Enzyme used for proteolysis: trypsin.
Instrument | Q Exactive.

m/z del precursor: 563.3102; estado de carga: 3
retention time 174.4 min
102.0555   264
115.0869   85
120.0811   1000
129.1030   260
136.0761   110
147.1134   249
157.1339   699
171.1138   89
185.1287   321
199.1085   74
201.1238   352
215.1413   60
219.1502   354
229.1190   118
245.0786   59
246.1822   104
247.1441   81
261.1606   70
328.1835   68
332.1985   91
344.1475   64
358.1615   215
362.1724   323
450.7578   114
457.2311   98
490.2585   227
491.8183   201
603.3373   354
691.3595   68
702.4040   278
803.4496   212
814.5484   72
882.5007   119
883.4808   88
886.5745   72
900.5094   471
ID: ALFVDLEPTVIDEVK
How sure: 99%
Alternatives: n/a
Mods: none; Theoretical neutral mass: 1686.9080 Da; Mass error: +0.5 ppm; Intensity explained: 90%; Bonds covered: 9 of 14; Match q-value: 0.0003; Order taken from the database: A1-L2, V4-E7, D12-E13
Identified fragments:
147.1134  y1+
246.1822  y2+
490.2585  y4+
603.3373  y5+
702.4040  y6+
803.4496  y7+
900.5094  y8+
450.7578  y8++
185.1287  b2+
332.1985  b3+
129.1030  y1-H2O+
882.5007  y8-H2O+
883.4808  y8-NH3+
157.1339  a2+
171.1138  int. PT-CO
199.1085  int. PT
201.1238  int. TV
219.1502  int. FV-CO
229.1190  int. DL
245.0786  int. DE
247.1441  int. FV
261.1606  int. LF
344.1475  int. DEV
358.1615  int. DLE
362.1724  int. FVD
457.2311  int. VDLE
102.0555  imm. E
120.0811  imm. F